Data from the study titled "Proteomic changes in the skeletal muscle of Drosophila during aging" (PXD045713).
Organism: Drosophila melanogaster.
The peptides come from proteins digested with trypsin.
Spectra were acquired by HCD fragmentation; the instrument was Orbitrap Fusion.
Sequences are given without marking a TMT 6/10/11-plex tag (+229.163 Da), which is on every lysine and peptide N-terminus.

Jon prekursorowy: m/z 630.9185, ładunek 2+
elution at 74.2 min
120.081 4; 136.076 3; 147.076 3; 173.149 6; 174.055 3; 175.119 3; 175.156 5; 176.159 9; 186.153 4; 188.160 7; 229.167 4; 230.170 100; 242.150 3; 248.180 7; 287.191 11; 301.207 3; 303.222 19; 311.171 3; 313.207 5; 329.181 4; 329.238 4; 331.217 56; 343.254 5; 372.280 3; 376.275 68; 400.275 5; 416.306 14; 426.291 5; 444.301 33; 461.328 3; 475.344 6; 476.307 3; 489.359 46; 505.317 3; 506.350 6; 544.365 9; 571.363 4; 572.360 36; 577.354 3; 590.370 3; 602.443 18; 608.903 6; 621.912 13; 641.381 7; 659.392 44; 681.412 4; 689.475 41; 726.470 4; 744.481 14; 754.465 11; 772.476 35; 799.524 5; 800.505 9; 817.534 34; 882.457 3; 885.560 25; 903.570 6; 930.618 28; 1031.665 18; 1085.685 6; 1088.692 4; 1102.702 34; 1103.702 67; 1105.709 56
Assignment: TIQSILK
How sure: 0.90
Alternatives: TLQSLIK [0.10]
Order not fixed by the main ion series: none
Peak identities (first sequence): whole tag (230.170); y1+ (376.275); b1+ (331.217); y2+ (489.359); b4+ (659.392); y4+ (689.475); b3+ (572.360); b5+ (772.476); y5+ (817.534); b2+ (444.301); y6+ (930.618); b6+ (885.560); a1+ (303.222); y3+ (602.443); a5+ (744.481); a2+ (416.306); parent-H2O++ (621.912); b5-H2O+ (754.465); y5-NH3+ (800.505); a3+ (544.365); b4-H2O+ (641.381); b2-H2O+ (426.291); y5-H2O+ (799.524); internal-IQS (329.181); internal-IQ (242.150); internal-IQS-H2O (311.171)